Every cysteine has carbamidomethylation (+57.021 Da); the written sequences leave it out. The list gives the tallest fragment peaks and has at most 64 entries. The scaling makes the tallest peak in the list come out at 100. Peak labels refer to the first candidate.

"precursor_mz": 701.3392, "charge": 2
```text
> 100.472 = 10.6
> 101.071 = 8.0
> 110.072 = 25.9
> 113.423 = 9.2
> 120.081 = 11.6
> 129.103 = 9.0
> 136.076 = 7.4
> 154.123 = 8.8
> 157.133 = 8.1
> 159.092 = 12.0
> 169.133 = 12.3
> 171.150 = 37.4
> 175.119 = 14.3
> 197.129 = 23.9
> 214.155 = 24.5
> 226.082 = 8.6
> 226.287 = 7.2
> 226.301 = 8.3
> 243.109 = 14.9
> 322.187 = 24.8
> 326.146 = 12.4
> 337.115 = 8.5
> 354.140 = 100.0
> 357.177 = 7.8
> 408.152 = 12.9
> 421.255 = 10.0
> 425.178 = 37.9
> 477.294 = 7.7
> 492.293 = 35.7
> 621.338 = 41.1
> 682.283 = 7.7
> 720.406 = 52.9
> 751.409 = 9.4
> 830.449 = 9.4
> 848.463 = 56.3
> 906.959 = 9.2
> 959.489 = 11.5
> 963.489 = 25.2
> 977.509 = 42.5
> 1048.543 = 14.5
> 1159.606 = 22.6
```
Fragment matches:
m/z 175.119: y1 +R
m/z 322.187: y2 +F
m/z 421.255: y3 +V
m/z 492.293: y4 +A
m/z 621.338: y5 +E
m/z 720.406: y6 +V
m/z 848.463: y7 +Q
m/z 977.509: y8 +E
m/z 1048.543: y9 +A
m/z 226.082: b2 +(pyro)-QN
m/z 354.140: b3 +Q
m/z 425.178: b4 +A
m/z 682.283: b6 +EQ
m/z 830.449: y7-H2O
m/z 959.489: y8-H2O
m/z 337.115: b3-NH3
m/z 408.152: b4-NH3
m/z 326.146: a3
m/z 243.109: int. NQ
m/z 357.177: int. EQV
m/z 101.071: immonium Q
m/z 120.081: immonium F
Possible sequences: {"(pyro)-QNQAEQVEAVFR": "99%"}
Mods: cyclisation to pyroglutamate on the N-terminus
Molecular formula: C60H92N18O21
Calculated monoisotopic mass: 1400.6684 Da
Mass error: -3.3 ppm
Matched intensity: 66%
Bond coverage: 10 of 11
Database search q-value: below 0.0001
Source protein: Large ribosomal subunit protein mL65 (Mrps30, Q9D0G0)
Location: 308-319
Protein's organism: Mus musculus
Precursor neutral mass: 1400.664 Da

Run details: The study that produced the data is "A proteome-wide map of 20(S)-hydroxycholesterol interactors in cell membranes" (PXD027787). The sample analysed here came from Mus musculus. Recorded for this sample: strain: NIH3T3; material: cell lysate; extract: biotinylated 20(S)-hydroxycholesterol probe pulldown. Cleavage enzyme: trypsin. Fragmentation method: HCD.